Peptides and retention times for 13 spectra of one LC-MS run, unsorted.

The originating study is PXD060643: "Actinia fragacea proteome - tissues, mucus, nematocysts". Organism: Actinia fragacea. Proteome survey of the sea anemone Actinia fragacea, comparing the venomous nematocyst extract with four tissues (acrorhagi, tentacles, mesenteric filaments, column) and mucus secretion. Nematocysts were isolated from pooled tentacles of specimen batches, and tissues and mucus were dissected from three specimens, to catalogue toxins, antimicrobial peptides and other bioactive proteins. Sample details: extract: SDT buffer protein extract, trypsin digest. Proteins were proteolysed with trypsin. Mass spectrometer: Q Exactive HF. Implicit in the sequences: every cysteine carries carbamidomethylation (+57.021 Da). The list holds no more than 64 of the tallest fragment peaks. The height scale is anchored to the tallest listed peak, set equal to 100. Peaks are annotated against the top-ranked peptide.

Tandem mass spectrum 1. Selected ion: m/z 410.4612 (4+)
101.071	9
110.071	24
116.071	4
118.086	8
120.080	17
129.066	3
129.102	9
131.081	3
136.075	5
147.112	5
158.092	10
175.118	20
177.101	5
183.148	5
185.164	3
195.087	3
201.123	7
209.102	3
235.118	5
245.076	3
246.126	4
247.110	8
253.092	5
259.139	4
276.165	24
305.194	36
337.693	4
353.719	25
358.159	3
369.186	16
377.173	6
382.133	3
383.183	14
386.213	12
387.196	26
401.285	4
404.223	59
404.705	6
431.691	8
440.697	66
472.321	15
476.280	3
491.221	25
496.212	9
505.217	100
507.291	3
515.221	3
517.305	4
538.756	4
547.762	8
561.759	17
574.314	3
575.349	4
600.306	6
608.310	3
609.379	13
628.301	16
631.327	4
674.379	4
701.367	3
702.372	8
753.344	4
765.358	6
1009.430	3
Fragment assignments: 175.118 is y1 | 276.165 is y2 | 404.223 is y3 | 517.305 is y4 | 515.221 is b4 | 628.301 is b5 | 765.358 is b6 | 383.183 is b6^2+ | 440.697 is b7^2+ | 1009.430 is b8 | 505.217 is b8^2+ | 561.759 is b9^2+ | 158.092 is y1-17 | 259.139 is y2-17 | 386.213 is y3-18 | 387.196 is y3-17 | 431.691 is b7-18^2+ | 496.212 is b8-18^2+ | 600.306 is a5 | 245.076 is internal DE | 253.092 is internal HD | 358.159 is internal DEL | 382.133 is internal HDE | 101.071 is imm(Q) | 110.071 is imm(H)
Assignment: ERDNLHDELIQTR
Conf.: 99%
RT: 22.2 min

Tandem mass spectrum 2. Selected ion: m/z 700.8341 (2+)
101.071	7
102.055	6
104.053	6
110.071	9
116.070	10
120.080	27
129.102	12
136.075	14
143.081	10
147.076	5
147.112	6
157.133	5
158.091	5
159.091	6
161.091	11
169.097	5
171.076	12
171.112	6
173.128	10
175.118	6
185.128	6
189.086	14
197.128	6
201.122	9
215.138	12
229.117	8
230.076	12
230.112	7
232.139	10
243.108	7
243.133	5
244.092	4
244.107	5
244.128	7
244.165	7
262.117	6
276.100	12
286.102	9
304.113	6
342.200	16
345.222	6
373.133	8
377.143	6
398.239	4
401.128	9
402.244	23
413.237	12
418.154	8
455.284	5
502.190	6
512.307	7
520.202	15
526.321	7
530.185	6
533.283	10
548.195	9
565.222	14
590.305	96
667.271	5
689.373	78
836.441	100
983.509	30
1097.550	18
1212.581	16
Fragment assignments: 175.118 is y1 | 232.139 is y2 | 345.222 is y3 | 402.244 is y4 | 533.283 is y5 | 590.305 is y6 | 689.373 is y7 | 836.441 is y8 | 983.509 is y9 | 1097.550 is y10 | 1212.581 is y11 | 189.086 is b2 | 304.113 is b3 | 418.154 is b4 | 565.222 is b5 | 158.091 is y1-17 | 171.076 is b2-18 | 286.102 is b3-18 | 401.128 is b4-17 | 548.195 is b5-17 | 161.091 is a2 | 171.112 is internal GL | 230.076 is internal DN | 262.117 is internal NF | 377.143 is internal DNF | 104.053 is imm(M) | 120.080 is imm(F)
Assignment: STDNFFVGMGLGR
Conf.: 99%
RT: 62.0 min

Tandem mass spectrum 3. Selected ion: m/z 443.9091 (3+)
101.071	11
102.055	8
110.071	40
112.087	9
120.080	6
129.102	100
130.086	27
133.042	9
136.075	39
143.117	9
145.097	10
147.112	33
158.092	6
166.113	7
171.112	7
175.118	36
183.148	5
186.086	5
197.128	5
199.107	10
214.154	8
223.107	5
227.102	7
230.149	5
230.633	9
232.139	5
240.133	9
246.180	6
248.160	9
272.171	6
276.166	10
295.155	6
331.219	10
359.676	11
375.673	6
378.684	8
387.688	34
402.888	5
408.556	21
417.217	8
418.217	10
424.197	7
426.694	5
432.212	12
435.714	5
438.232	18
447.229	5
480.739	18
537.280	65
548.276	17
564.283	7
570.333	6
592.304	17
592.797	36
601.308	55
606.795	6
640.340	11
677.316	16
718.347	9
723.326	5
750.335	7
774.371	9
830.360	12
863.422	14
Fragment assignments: 175.118 is y1 | 331.219 is y2 | 166.113 is y2^2+ | 230.633 is y3^2+ | 295.155 is y4^2+ | 718.347 is y5 | 359.676 is y5^2+ | 424.197 is y6^2+ | 480.739 is y7^2+ | 537.280 is y8^2+ | 601.308 is y9^2+ | 158.092 is y1-17 | 830.360 is y6-17 | 592.304 is y9-18^2+ | 592.797 is y9-17^2+ | 240.133 is b2-17 | 120.080 is b2-18^2+ | 438.232 is precursor-17^3+ | 101.071 is imm(Q) | 102.055 is imm(E) | 112.087 is imm(R-17)
Assignment: KQLIEEEERR
Conf.: 99%
RT: 9.3 min

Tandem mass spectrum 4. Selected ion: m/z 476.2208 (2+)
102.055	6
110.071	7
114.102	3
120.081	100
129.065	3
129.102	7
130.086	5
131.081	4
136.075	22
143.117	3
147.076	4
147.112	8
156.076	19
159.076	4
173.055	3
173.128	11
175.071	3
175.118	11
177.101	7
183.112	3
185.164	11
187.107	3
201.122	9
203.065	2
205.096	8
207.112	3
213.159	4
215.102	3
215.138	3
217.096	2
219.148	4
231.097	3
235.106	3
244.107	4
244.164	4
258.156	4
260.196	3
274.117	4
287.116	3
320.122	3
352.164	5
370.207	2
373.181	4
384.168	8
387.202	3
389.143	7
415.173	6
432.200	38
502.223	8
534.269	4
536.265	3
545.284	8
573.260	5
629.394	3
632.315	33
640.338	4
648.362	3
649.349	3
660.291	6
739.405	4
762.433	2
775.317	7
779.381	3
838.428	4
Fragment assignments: 175.118 is y1 | 432.200 is y3 | 545.284 is y4 | 632.315 is y5 | 779.381 is y6 | 173.055 is b2 | 320.122 is b3 | 415.173 is y3-17 | 389.143 is b4-18 | 502.223 is b5-18 | 173.128 is internal SI-28 | 177.101 is internal GF-28 | 183.112 is internal SI-18 | 201.122 is internal SI | 205.096 is internal GF | 207.112 is internal FS-28 | 217.096 is internal FS-18 | 235.106 is internal FS | 120.081 is imm(F)
Assignment: DGFSIPCR
Conf.: 95%
RT: 37.4 min

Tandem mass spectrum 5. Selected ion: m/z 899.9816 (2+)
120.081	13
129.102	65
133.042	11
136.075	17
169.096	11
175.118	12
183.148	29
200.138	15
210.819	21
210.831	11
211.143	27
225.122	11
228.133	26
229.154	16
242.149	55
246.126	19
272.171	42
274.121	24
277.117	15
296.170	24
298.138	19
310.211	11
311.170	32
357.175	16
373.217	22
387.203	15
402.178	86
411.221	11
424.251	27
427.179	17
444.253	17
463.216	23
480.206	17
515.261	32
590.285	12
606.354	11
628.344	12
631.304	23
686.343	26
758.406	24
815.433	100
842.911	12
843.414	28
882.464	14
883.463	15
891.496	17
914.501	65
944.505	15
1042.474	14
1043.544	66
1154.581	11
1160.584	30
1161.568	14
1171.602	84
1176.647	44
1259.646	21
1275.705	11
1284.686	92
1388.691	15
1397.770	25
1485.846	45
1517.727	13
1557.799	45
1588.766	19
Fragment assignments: 175.118 is y1 | 272.171 is y2 | 373.217 is y3 | 444.253 is y4 | 758.406 is y7 | 815.433 is y8 | 914.501 is y9 | 1043.544 is y10 | 1171.602 is y11 | 1284.686 is y12 | 1397.770 is y13 | 1557.799 is y14 | 242.149 is b2 | 402.178 is b3 | 515.261 is b4 | 628.344 is b5 | 1154.581 is y11-17 | 225.122 is b2-17 | 200.138 is internal NI-28 | 228.133 is internal NI | 246.126 is internal CI-28 | 274.121 is internal CI | 357.175 is internal QEV | 387.203 is internal CIL | 133.042 is imm(C(cam))
Assignment: IQCILQEVGSNIATPR
Conf.: 99%
RT: 56.8 min

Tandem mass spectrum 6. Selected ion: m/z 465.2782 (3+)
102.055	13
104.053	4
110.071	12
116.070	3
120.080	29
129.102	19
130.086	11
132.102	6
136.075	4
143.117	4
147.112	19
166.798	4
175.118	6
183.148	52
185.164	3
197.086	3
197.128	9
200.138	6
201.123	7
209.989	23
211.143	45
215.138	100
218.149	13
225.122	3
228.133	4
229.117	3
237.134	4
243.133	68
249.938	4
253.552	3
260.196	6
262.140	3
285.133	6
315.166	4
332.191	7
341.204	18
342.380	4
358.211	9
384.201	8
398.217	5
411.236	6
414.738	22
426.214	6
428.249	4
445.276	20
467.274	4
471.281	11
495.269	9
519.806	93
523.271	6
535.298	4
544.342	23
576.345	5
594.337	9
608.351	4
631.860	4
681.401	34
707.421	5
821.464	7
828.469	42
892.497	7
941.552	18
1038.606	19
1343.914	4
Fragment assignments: 147.112 is y1 | 218.149 is y2 | 332.191 is y3 | 445.276 is y4 | 544.342 is y5 | 681.401 is y6 | 341.204 is y6^2+ | 828.469 is y7 | 414.738 is y7^2+ | 941.552 is y8 | 471.281 is y8^2+ | 1038.606 is y9 | 519.806 is y9^2+ | 576.345 is y10^2+ | 243.133 is b2 | 129.102 is y1-18 | 130.086 is y1-17 | 200.138 is y2-18 | 201.123 is y2-17 | 315.166 is y3-17 | 428.249 is y4-17 | 631.860 is y11-18^2+ | 225.122 is b2-18 | 215.138 is a2 | 183.148 is internal IP-28 | 211.143 is internal IP | 228.133 is internal LN | 237.134 is internal HV | 285.133 is internal FH | 358.211 is internal PLF | 384.201 is internal FHV | 398.217 is internal LFH | 495.269 is internal PLFH | 594.337 is internal PLFHV | 707.421 is internal PLFHVL | 102.055 is imm(E) | 110.071 is imm(H) | 120.080 is imm(F)
Assignment: IEIPLFHVLNAK
Conf.: 99%
RT: 63.6 min

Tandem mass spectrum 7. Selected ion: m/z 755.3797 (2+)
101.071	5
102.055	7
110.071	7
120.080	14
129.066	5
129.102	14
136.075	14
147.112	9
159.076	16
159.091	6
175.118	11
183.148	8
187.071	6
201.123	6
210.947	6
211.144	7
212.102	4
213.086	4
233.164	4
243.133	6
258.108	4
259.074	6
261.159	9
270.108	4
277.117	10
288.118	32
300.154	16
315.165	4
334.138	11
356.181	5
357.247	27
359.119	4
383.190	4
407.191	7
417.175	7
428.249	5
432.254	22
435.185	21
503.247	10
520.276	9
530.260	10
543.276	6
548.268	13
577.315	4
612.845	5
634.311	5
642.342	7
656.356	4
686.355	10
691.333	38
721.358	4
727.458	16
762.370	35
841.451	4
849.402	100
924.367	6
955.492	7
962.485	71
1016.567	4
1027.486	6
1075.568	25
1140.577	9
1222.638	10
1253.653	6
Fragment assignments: 175.118 is y1 | 432.254 is y4 | 634.311 is y6 | 691.333 is y7 | 762.370 is y8 | 849.402 is y9 | 962.485 is y10 | 1075.568 is y11 | 1222.638 is y12 | 159.076 is b2 | 288.118 is b3 | 435.185 is b4 | 548.268 is b5 | 270.108 is b3-18 | 417.175 is b4-18 | 530.260 is b5-18 | 407.191 is a4 | 520.276 is a5 | 101.071 is internal AG-28 | 129.066 is internal AG | 187.071 is internal GE | 201.123 is internal LS | 233.164 is internal FL-28 | 261.159 is internal FL | 277.117 is internal EF | 334.138 is internal GEF | 102.055 is imm(E) | 120.080 is imm(F)
Assignment: TGEFLLSAGSDGTVR
Conf.: 99%
RT: 47.6 min

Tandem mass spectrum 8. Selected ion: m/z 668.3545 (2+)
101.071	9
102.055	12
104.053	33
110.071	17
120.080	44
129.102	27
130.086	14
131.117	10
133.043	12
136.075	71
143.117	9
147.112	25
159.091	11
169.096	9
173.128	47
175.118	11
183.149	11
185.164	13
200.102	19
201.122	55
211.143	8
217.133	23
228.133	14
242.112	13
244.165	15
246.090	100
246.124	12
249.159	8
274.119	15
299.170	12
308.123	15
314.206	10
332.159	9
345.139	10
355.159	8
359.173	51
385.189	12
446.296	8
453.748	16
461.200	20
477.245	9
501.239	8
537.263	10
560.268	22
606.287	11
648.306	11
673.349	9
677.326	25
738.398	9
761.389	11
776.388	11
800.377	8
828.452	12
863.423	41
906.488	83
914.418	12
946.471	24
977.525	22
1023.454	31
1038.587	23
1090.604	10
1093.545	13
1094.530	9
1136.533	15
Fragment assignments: 147.112 is y1 | 446.296 is y4 | 738.398 is y6 | 906.488 is y8 | 453.748 is y8^2+ | 977.525 is y9 | 1090.604 is y10 | 246.090 is b2 | 359.173 is b3 | 129.102 is y1-18 | 130.086 is y1-17 | 299.170 is internal NLA | 332.159 is internal PAY | 461.200 is internal PAYE | 560.268 is internal PAYEV | 673.349 is internal PAYEVL | 102.055 is imm(E) | 104.053 is imm(M) | 136.075 is imm(Y)
Assignment: MNLAPAYEVLSK
Conf.: 99%
RT: 52.7 min

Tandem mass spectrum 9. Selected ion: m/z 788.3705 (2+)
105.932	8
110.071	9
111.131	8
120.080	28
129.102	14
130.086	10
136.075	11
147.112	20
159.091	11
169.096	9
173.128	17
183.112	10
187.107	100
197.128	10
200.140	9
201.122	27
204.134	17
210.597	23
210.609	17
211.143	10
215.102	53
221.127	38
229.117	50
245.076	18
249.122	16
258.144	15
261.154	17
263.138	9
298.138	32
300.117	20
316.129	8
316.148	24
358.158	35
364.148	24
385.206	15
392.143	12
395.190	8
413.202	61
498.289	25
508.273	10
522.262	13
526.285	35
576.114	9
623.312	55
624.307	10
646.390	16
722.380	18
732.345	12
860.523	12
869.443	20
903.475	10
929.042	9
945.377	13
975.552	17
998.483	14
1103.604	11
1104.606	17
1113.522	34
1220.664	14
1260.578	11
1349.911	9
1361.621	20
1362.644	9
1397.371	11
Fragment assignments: 147.112 is y1 | 261.154 is y2 | 522.262 is y4 | 623.312 is y5 | 722.380 is y6 | 869.443 is y7 | 998.483 is y8 | 1113.522 is y9 | 1260.578 is y10 | 1361.621 is y11 | 215.102 is b2 | 316.148 is b3 | 129.102 is y1-18 | 130.086 is y1-17 | 298.138 is b3-18 | 187.107 is a2 | 364.148 is internal TFD | 392.143 is internal FDE | 120.080 is imm(F)
Assignment: DVTFDEFVTNFNK
Conf.: 99%
RT: 71.3 min

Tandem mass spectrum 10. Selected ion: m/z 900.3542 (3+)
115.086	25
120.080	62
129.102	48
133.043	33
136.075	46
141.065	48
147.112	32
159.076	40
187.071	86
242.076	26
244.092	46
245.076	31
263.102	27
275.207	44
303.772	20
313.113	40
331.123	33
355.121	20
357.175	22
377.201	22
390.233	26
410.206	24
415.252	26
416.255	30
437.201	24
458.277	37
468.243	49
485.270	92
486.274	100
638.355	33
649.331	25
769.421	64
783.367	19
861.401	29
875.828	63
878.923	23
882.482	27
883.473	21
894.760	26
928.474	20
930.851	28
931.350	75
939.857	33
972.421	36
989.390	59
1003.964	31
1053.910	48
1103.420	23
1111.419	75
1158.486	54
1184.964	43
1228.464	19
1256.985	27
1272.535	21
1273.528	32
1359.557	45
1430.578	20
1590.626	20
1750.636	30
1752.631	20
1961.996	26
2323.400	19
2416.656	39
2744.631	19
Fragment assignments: 147.112 is y1 | 275.207 is y2 | 390.233 is y3 | 649.331 is y5 | 972.421 is y7 | 1158.486 is y9 | 1272.535 is y10 | 1359.557 is y11 | 1430.578 is y12 | 1590.626 is y13 | 1750.636 is y14 | 875.828 is y14^2+ | 939.857 is y15^2+ | 989.390 is y16^2+ | 1053.910 is y17^2+ | 1111.419 is y18^2+ | 1184.964 is y19^2+ | 1228.464 is y20^2+ | 1256.985 is y21^2+ | 187.071 is b2 | 244.092 is b3 | 331.123 is b4 | 129.102 is y1-18 | 930.851 is y15-18^2+ | 931.350 is y15-17^2+ | 313.113 is b4-18 | 159.076 is a2 | 245.076 is internal DE | 263.102 is internal FD | 357.175 is internal EVQ | 120.080 is imm(F) | 133.043 is imm(C(cam)) | 136.075 is imm(Y)
Assignment: ADGSFDEVQCCASNGECYCVDKK
Conf.: 99%
RT: 35.2 min

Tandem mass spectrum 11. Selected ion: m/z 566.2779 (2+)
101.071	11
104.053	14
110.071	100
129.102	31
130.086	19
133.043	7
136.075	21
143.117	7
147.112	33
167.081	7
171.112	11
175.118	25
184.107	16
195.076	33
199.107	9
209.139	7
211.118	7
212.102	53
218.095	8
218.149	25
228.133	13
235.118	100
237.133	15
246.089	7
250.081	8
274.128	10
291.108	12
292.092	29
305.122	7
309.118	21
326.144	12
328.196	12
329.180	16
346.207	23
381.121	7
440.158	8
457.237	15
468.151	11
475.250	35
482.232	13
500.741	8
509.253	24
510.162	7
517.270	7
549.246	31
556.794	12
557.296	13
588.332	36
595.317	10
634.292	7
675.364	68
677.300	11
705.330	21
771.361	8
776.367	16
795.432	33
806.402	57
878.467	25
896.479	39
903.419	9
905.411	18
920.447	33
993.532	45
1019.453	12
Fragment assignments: 147.112 is y1 | 218.149 is y2 | 346.207 is y3 | 475.250 is y4 | 588.332 is y5 | 675.364 is y6 | 806.402 is y7 | 920.447 is y8 | 509.253 is y9^2+ | 212.102 is b2 | 326.144 is b3 | 129.102 is y1-18 | 130.086 is y1-17 | 328.196 is y3-18 | 329.180 is y3-17 | 457.237 is y4-18 | 903.419 is y8-17 | 500.741 is y9-17^2+ | 195.076 is b2-17 | 309.118 is b3-17 | 440.158 is b4-17 | 184.107 is a2 | 218.095 is internal NM-28 | 246.089 is internal NM | 101.071 is imm(Q) | 104.053 is imm(M)
Assignment: NPNMSLEQAK
Conf.: 99%
RT: 20.2 min

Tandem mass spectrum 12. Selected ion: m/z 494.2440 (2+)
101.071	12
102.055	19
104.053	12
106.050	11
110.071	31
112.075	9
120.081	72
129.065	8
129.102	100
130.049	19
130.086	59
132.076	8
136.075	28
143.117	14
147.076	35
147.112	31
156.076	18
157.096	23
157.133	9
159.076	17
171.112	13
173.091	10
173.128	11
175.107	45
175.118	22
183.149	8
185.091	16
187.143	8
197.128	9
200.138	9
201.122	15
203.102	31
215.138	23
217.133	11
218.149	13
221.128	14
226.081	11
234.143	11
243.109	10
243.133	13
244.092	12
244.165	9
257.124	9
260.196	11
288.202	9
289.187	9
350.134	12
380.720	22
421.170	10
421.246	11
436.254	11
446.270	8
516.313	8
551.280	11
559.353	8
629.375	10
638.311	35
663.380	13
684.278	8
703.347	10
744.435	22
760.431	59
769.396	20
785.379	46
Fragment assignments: 147.112 is y1 | 218.149 is y2 | 289.187 is y3 | 436.254 is y4 | 551.280 is y5 | 638.311 is y6 | 785.379 is y7 | 203.102 is b2 | 129.102 is y1-18 | 130.086 is y1-17 | 200.138 is y2-18 | 201.122 is y2-17 | 185.091 is b2-18 | 175.107 is a2 | 350.134 is internal FSD | 421.170 is internal SDFA | 120.081 is imm(F)
Assignment: TTFSDFAAK
Conf.: 99%
RT: 32.4 min

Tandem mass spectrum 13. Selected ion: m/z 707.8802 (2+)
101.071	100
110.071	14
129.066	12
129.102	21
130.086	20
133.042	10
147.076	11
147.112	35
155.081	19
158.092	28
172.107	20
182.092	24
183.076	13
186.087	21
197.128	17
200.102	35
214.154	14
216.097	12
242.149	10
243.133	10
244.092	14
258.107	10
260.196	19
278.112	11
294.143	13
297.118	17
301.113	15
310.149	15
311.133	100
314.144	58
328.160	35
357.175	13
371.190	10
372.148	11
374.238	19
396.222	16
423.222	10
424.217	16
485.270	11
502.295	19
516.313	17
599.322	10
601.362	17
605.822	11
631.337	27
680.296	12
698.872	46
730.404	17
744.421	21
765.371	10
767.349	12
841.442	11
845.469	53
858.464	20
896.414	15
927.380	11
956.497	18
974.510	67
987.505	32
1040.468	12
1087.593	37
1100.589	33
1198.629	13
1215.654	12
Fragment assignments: 147.112 is y1 | 260.196 is y2 | 516.313 is y4 | 631.337 is y5 | 744.421 is y6 | 845.469 is y7 | 974.510 is y8 | 1087.593 is y9 | 1215.654 is y10 | 200.102 is b2 | 328.160 is b3 | 129.102 is y1-18 | 130.086 is y1-17 | 956.497 is y8-18 | 1198.629 is y10-17 | 599.322 is y10-18^2+ | 182.092 is b2-18 | 183.076 is b2-17 | 310.149 is b3-18 | 311.133 is b3-17 | 424.217 is b4-17 | 101.071 is a1 | 172.107 is a2 | 698.872 is precursor-18^2+ | 214.154 is internal QI-28 | 216.097 is internal DQ-28 | 242.149 is internal QI | 243.133 is internal IE | 244.092 is internal DQ | 357.175 is internal LDQ | 371.190 is internal QIE | 372.148 is internal DQQ
Assignment: QAQIETLDQQLK
Conf.: 99%
RT: 37.3 min